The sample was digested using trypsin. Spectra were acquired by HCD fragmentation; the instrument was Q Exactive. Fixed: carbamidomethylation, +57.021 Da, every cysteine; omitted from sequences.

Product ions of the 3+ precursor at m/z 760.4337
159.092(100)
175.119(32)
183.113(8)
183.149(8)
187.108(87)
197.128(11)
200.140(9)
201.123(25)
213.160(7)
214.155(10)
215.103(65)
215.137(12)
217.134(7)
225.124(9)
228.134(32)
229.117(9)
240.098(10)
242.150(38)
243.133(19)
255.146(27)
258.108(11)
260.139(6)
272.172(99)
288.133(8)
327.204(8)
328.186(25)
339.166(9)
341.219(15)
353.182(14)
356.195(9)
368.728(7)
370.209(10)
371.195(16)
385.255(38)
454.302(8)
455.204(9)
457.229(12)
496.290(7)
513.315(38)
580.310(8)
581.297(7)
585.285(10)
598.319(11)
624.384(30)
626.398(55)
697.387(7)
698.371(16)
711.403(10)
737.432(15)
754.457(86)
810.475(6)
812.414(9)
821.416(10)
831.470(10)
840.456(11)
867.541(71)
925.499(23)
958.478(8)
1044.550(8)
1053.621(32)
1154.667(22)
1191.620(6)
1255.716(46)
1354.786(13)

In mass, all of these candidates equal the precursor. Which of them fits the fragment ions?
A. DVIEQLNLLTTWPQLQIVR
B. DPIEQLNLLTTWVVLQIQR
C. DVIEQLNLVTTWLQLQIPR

(C)
A count of matched b and y ions gives 9 for A, 1 for B and 18 for C.

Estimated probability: 99%
Annotation: 159.092 is imm W; 175.119 is y1; 183.113 is internal-VT-H2O; 187.108 is a2; 200.140 is internal-LN-CO; 201.123 is internal-VT; 213.160 is internal-VI; 214.155 is internal-QL-CO; 215.103 is b2; 225.124 is internal-IE-H2O; 228.134 is internal-LN; 240.098 is internal-EQ-H2O; 242.150 is internal-QL; 243.133 is internal-IE; 255.146 is y2-NH3; 258.108 is internal-EQ; 260.139 is internal-TW-CO; 272.172 is y2; 288.133 is internal-TW; 327.204 is internal-NLV; 328.186 is b3; 341.219 is internal-LNL; 353.182 is internal-IEQ-H2O; 356.195 is internal-QLN; 370.209 is internal-QLQ; 371.195 is internal-IEQ; 385.255 is y3; 457.229 is b4; 496.290 is y4-NH3; 513.315 is y4; 585.285 is b5; 626.398 is y5; 698.371 is b6; 737.432 is y6-NH3; 754.457 is y6; 812.414 is b7; 867.541 is y7; 925.499 is b8; 1053.621 is y8; 1154.667 is y9; 1255.716 is y10; 1354.786 is y11